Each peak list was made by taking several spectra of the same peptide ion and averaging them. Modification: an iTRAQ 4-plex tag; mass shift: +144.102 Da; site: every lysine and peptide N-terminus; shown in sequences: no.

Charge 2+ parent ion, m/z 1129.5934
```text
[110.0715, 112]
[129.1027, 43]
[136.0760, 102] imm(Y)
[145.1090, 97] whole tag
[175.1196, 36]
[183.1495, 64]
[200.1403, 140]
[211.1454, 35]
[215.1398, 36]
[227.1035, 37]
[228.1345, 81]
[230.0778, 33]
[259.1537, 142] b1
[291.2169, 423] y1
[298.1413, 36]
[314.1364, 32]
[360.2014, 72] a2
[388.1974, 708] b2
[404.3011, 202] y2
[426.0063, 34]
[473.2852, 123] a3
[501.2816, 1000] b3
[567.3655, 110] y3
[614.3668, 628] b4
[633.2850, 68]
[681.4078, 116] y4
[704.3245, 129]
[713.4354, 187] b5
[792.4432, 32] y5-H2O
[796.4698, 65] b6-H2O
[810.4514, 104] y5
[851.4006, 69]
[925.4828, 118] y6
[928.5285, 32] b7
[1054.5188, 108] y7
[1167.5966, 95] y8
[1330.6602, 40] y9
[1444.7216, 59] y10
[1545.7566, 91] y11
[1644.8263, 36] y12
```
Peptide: NEIIVTNYIEDENYLK
Assignment confidence: 99%
Modified residues: only the fixed ones | Monoisotopic mass: 2257.1722 Da | Matched intensity: 83%

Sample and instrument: The sample was prepared from Plasmodium falciparum. Ions fragmented via HCD.